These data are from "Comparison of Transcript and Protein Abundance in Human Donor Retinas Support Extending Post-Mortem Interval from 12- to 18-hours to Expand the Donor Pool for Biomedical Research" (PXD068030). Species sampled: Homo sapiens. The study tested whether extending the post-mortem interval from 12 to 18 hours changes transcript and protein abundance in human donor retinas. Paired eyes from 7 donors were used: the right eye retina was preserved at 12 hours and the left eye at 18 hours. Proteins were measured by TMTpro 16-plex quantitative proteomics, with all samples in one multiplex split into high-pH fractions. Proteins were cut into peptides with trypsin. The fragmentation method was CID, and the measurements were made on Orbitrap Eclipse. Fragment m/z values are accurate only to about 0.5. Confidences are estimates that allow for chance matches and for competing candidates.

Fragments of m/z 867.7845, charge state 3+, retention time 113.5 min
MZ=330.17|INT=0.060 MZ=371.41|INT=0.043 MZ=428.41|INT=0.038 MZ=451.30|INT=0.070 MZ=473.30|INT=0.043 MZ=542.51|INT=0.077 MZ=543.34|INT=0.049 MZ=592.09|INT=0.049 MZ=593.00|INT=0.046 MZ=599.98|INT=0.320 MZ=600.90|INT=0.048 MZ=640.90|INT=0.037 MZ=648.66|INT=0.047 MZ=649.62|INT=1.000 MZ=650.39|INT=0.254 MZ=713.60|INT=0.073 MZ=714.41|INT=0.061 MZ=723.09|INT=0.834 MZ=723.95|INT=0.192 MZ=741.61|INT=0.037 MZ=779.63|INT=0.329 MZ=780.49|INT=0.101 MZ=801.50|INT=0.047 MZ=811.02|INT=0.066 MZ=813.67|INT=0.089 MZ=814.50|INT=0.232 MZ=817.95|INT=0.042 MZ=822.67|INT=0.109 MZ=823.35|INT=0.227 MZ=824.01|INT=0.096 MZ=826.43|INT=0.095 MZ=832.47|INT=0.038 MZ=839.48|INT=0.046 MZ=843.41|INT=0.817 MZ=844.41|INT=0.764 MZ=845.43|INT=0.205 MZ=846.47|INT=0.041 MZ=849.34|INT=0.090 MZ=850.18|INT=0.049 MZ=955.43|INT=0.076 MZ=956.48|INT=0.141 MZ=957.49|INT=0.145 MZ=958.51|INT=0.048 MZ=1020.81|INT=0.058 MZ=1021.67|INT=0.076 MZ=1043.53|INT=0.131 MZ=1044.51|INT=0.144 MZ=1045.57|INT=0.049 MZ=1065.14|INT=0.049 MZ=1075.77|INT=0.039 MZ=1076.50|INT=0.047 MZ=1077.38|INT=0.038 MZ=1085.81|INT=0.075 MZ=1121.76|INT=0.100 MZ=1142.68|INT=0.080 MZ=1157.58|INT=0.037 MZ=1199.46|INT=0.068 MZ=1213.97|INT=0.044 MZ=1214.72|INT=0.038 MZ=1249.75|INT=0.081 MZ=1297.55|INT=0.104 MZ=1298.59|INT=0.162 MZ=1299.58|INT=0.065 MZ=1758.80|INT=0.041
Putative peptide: [TMTpro]-GMYGIEN[Deamidated]EVFLSLPC[Carbamidomethyl]ILNAR
Conf.: 0.85
Next best: none
Chemical formula: C110[13C]7H186N26[15N]2O34S2 | Intensity explained: 39% | Backbone bonds with an ion: 10 of 19 | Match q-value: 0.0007 | Protein match: L-lactate dehydrogenase B chain (LDHB, P07195) | Residues: 280-299 | Organism: Homo sapiens | Observed mass: 2600.332 Da
Peak assignments:
473.30	y4
843.41	y7 +PC[Carbamidomethyl]I
956.48	y8 +L
1043.53	y9 +S
824.01	y14^2
826.43	b5
955.43	b6 +E
1199.46	b8 +N[Deamidated]E
1298.59	b9 +V
723.09	b10^2 +F
779.63	b11^2 +L
823.35	b12^2 +S
1065.14	b16^2
1121.76	b17^2 +L
814.50	b12-18^2
1299.58	b9 13C